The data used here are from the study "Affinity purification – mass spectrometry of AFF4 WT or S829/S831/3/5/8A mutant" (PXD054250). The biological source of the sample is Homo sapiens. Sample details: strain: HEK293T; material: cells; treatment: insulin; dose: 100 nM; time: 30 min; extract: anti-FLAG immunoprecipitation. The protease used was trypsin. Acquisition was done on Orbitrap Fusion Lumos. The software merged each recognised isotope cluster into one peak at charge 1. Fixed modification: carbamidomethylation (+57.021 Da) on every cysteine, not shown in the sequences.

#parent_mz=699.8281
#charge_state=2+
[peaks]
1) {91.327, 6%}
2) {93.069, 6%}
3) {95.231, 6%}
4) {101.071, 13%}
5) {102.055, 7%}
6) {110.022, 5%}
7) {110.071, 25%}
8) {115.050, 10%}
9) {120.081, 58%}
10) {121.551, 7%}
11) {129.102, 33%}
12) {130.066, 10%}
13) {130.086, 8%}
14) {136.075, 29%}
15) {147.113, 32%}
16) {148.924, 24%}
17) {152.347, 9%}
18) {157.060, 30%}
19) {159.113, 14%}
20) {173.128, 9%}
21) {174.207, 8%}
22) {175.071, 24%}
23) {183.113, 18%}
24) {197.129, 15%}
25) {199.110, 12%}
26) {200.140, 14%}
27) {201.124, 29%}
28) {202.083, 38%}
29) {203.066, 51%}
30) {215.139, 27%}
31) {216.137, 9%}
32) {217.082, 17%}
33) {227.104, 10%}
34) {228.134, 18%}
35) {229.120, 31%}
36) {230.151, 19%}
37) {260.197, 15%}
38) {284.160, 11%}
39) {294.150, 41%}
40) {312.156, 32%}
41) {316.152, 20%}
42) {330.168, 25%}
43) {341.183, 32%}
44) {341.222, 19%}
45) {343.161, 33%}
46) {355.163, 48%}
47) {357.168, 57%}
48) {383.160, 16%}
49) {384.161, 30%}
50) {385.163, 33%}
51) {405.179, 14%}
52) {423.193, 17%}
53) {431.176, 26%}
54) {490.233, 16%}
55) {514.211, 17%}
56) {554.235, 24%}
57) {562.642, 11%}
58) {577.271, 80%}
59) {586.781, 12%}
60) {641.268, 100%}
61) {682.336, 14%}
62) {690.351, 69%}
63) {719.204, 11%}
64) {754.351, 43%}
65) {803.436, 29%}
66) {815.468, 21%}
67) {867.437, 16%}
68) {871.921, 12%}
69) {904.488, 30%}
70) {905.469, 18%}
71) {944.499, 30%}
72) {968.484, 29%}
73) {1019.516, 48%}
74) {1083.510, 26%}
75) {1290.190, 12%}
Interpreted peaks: 147.113 [y1], 294.150 [y2], 423.193 [y3], 554.235 [y4], 641.268 [y5], 754.351 [y6], 867.437 [y7], 968.484 [y8], 1083.510 [y9], 203.066 [b2], 316.152 [b3], 431.176 [b4], 129.102 [y1-H2O], 130.086 [y1-NH3], 230.151 [y2-CH4SO], 405.179 [y3-H2O], 490.233 [y4-CH4SO], 577.271 [y5-CH4SO], 690.351 [y6-CH4SO], 803.436 [y7-CH4SO], 904.488 [y8-CH4SO], 1019.516 [y9-CH4SO], 175.071 [a2], 312.156 [int LDT-H2O], 330.168 [int LDT], 102.055 [E immonium]
Likeliest peptide: SDLDTLLSMEM[+15.9949]K, probability 99%
Chemical formula: C57H99N13O23S2
Theoretical neutral mass: 1397.6418 Da
Bond coverage: 10 of 11
From protein: Engulfment and cell motility protein 2 (ELMO2, Q96JJ3)
Position in protein: 677-688
Order not shown by the fragments: S1-D2